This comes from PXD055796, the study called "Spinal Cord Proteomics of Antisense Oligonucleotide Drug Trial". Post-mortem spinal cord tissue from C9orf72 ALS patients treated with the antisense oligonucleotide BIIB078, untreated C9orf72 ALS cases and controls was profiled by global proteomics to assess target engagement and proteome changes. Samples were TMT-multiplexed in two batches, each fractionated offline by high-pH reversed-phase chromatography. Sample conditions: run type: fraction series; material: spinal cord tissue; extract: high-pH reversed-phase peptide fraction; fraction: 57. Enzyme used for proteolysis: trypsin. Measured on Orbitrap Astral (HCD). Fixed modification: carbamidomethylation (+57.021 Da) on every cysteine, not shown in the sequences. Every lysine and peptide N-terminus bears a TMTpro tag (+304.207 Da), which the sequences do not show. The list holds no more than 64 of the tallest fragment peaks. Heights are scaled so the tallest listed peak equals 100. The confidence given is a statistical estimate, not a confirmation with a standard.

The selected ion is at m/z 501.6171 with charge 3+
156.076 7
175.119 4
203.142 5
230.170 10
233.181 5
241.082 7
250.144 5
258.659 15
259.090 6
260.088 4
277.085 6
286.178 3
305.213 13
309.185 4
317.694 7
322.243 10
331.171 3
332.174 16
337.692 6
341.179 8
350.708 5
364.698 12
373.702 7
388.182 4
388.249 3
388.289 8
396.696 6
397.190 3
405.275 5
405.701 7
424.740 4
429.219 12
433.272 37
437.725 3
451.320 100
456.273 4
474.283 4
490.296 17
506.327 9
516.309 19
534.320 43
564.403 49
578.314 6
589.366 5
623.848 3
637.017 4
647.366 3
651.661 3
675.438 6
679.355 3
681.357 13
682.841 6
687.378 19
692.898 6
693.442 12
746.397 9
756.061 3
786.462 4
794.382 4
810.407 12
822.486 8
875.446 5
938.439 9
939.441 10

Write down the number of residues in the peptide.
Residues: 7.

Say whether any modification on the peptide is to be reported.
The answer is yes: oxidation on M3.

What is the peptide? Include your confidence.
QTM[Oxidation]EELK 99%

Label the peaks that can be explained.
451.320: y1; 564.403: y2; 534.320: b2; 433.272: b1; 516.309: b2-18; 305.213: cleaved tag; 681.357: b3; 693.442: y3; 939.441: b5; 506.327: a2; 746.397: b4-64; 822.486: y4; 241.082: int EE-18; 277.085: int M[Oxidation]E; 259.090: int EE; 675.438: y3-18; 875.446: b5-64; 405.275: a1

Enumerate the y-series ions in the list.
y1, y2, y3 and y4.

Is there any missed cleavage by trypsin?
Zero.